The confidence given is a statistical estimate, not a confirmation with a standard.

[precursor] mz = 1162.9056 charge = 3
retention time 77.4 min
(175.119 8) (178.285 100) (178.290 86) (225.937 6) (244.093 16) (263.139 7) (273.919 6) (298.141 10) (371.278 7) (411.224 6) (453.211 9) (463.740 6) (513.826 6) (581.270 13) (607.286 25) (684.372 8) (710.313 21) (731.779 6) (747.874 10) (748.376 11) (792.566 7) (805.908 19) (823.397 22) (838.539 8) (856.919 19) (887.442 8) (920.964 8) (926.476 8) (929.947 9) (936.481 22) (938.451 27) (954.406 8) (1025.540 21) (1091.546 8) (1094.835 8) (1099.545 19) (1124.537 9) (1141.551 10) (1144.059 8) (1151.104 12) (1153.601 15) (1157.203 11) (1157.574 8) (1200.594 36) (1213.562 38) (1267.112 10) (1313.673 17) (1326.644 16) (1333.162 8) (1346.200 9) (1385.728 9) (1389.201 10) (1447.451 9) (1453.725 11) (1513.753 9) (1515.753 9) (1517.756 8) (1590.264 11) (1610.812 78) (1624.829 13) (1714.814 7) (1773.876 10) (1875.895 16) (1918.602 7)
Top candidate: RIEDGINQVQC[Propionamide]SVAEYPEAITYLLEQYDR, probability 70%; alternatively another sequence or form, probability 30%
Precursor neutral mass: 3485.695 Da
Interpreted peaks:
- y1, 175.12
- int. PEA, 298.14
- int. PEAI, 411.22
- y3, 453.21
- b8(2+), 463.74
- y4, 581.27
- b6, 684.37
- y5, 710.31
- b13-18(2+), 748.38
- y13(2+), 805.91
- y6, 823.40
- y14(2+), 887.44
- b8, 926.48
- b16-18(2+), 929.95
- y7, 936.48
- b9, 1025.54
- y8, 1099.55
- b20(2+), 1144.06
- b10, 1153.60
- y9, 1200.59
- b22-18(2+), 1267.11
- y10, 1313.67
- b24(2+), 1389.20
- b25(2+), 1453.73
- b13, 1513.75
- b26(2+), 1517.76
- b27-18(2+), 1590.26
- y13, 1610.81
- y14, 1773.88

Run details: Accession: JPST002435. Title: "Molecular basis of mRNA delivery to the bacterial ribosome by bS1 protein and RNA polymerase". Species: Escherichia coli. Recorded for this sample: fraction: peptide SEC fraction 6. For digestion, trypsin was used. Acquisition details: instrument Orbitrap Fusion Lumos, fragmentation HCD.